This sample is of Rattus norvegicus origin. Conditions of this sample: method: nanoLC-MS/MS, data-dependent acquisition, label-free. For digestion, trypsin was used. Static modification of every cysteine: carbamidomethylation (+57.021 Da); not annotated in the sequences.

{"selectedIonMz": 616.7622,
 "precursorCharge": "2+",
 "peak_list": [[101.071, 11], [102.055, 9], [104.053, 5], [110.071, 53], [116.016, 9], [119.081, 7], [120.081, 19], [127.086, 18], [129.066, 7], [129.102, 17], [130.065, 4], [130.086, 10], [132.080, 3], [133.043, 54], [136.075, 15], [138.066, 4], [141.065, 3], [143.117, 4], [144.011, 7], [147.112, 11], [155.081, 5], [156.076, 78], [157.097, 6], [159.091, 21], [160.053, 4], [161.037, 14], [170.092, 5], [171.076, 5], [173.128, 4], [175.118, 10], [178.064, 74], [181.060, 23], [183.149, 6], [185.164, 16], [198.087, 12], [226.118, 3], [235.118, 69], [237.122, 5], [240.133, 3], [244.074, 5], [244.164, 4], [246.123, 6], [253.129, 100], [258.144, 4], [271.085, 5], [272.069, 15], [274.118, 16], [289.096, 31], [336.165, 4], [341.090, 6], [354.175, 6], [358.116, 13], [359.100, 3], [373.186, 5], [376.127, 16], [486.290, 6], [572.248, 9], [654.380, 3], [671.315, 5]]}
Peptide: CQSWVSMTPH
Assignment confidence: high, 99%
Chemical formula: C52H77N15O16S2
Matched intensity: 59%
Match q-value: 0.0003
Protein: Plasminogen (Plg, Q01177)
Precursor neutral mass: 1231.510 Da
Specificity: one end was not made by the enzyme
Order not shown by the fragments: C1-Q2, S6-M7
Marked peaks: 253.13 (y2); 156.08 (y1); 235.12 (y2-H2O); 133.04 (a1); 110.07 (imm. H); 289.10 (b2); 159.09 (imm. W); 274.12 (int. SW); 376.13 (b3); 272.07 (b2-NH3); 358.12 (b3-H2O); 101.07 (imm. Q); 572.25 (y5); 354.18 (y3); 246.12 (int. SW-CO); 104.05 (imm. M); 671.32 (y6); 271.09 (b2-H2O); 373.19 (int. SWV); 336.17 (y6++); 138.07 (y1-H2O); 359.10 (b3-NH3)